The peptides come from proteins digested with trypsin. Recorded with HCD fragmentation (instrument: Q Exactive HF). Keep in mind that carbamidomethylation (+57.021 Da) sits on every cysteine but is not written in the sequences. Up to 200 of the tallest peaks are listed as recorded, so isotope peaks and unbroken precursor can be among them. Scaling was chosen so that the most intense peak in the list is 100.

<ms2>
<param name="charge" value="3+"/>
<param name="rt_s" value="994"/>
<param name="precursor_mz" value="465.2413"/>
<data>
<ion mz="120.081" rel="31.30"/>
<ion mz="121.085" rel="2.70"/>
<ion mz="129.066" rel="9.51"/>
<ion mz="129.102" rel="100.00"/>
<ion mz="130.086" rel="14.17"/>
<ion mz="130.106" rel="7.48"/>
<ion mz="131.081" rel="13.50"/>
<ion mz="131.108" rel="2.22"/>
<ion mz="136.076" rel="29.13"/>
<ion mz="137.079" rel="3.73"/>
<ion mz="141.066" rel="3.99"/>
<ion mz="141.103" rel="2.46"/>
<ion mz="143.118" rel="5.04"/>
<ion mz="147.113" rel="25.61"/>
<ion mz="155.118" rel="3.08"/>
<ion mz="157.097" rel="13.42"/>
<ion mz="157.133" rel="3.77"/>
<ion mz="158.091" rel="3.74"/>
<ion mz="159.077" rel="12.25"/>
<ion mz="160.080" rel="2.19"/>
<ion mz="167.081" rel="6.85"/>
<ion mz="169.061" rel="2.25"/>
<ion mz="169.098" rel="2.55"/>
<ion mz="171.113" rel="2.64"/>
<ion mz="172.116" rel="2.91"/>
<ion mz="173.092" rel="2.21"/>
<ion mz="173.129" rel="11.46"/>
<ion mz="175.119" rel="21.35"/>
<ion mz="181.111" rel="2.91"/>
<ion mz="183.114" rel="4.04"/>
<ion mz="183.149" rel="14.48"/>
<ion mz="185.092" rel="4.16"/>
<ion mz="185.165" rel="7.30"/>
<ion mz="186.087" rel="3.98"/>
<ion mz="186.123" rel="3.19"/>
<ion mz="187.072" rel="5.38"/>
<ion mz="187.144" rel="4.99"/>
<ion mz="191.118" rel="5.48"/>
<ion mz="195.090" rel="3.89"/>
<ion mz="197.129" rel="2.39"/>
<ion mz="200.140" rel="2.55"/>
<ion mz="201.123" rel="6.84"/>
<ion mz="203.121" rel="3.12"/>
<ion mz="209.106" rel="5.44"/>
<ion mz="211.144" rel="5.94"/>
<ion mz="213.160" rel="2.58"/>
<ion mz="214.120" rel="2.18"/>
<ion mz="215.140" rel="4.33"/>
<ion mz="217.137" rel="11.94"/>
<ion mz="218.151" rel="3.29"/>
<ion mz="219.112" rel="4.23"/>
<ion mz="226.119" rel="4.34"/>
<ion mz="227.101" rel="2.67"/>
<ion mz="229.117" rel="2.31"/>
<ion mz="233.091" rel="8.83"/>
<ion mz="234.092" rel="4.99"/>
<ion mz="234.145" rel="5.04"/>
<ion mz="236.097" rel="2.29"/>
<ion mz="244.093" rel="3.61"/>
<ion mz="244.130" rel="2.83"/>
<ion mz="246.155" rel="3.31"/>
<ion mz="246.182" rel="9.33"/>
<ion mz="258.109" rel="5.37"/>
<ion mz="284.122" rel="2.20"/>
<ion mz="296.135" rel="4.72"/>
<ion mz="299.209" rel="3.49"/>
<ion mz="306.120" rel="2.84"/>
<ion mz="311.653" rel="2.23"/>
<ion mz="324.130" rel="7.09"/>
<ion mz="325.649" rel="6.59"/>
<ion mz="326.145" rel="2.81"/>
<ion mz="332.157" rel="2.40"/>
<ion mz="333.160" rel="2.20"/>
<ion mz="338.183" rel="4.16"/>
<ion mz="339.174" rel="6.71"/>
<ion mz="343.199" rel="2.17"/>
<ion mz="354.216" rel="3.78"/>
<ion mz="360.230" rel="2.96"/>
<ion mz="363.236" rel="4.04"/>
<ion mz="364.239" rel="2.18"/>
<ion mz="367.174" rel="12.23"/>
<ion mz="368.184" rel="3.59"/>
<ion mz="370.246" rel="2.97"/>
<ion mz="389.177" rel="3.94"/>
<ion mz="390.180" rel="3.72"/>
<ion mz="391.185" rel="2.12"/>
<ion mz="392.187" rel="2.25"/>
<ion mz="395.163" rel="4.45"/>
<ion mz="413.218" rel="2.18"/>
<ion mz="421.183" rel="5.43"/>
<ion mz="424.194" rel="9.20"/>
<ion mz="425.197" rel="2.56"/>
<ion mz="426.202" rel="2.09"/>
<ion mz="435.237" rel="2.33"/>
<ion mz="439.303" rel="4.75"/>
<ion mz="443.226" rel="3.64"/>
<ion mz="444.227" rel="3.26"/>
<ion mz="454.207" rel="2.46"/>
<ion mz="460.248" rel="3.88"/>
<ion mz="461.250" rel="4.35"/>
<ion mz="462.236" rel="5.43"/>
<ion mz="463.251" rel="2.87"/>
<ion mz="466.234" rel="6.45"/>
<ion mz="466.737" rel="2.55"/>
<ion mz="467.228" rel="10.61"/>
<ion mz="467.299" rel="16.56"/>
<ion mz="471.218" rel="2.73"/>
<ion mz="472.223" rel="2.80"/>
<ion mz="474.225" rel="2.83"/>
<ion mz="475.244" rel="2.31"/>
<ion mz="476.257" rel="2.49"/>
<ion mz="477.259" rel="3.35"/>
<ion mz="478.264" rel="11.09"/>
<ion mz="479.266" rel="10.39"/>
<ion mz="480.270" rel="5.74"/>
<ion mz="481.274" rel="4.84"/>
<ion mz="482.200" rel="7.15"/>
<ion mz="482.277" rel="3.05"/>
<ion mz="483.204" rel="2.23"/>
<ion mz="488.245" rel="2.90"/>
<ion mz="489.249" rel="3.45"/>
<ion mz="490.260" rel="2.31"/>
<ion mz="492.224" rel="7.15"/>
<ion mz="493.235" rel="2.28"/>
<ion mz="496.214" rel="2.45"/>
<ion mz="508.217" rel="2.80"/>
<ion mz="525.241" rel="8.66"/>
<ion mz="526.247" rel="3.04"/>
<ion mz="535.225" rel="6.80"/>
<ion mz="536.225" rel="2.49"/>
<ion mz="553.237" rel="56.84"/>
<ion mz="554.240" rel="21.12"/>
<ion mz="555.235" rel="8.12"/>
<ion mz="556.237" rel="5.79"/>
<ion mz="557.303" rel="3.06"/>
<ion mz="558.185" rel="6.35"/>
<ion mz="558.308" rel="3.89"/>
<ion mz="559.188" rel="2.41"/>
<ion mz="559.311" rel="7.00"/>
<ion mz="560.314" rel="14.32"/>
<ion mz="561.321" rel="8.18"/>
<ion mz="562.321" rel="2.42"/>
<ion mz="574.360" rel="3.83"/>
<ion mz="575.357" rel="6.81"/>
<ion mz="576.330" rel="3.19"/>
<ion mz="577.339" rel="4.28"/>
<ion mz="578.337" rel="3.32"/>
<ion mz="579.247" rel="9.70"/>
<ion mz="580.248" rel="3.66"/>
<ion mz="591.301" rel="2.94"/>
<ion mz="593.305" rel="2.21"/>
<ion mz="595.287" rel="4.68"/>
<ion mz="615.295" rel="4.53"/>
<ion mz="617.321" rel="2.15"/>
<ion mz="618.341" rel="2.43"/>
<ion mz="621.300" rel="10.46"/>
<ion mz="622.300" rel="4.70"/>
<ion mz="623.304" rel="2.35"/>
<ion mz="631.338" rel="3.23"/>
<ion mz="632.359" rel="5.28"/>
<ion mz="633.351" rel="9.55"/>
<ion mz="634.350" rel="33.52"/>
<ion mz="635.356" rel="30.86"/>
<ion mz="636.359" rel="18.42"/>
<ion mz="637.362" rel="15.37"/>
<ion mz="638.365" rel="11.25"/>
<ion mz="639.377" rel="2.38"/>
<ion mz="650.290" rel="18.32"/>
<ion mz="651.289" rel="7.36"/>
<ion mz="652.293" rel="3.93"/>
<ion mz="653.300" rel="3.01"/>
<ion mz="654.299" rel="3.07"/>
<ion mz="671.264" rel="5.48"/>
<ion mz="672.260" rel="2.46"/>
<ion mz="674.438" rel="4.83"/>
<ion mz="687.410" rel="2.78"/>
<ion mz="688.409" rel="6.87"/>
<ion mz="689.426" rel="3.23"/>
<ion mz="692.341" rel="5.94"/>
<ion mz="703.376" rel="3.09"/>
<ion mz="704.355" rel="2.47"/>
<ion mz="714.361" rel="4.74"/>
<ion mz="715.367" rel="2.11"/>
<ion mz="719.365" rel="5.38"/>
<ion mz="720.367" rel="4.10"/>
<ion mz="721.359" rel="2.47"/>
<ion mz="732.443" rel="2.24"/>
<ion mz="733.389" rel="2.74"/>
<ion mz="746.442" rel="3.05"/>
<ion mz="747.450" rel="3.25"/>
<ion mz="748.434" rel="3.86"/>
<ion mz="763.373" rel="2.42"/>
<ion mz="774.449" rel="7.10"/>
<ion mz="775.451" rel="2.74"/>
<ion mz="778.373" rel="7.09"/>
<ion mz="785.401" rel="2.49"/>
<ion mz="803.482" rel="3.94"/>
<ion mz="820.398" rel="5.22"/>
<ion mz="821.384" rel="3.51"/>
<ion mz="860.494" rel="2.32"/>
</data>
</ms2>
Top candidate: ASAHGEPLGVDNVK
Match confidence: 99%
Modified residues: none | Molecular formula: C59H96N18O21 | Theoretical neutral mass: 1392.6997 Da | Intensity explained: 30% | Cleavages seen: 9 of 13 | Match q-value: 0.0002
Ion assignments: 129.102: y1-H2O, 553.237: b6, 147.113: y1, 554.240: b6 isotope, 650.290: b7, 130.086: y1-NH3, 131.081: a2, 159.077: b2, 367.174: b4, 246.182: y2, 424.194: b5, 525.241: a6, 130.106: y1-H2O isotope, 651.289: b7 isotope, 324.130: int HGE, 535.225: b6-H2O, 325.649: b7 2+, 421.183: int HGEP, 820.398: b9, 296.135: int SAH, 615.295: b13-H2O 2+, 141.066: b2-H2O, 652.293: b7 2nd isotope, 631.338: y6, 526.247: a6 isotope, 653.300: b7 3rd isotope, 306.120: int HGE-H2O, 425.197: b5 isotope, 536.225: b6-H2O isotope, 763.373: b8, 284.122: int GEP, 160.080: b2 isotope, 343.199: y3-NH3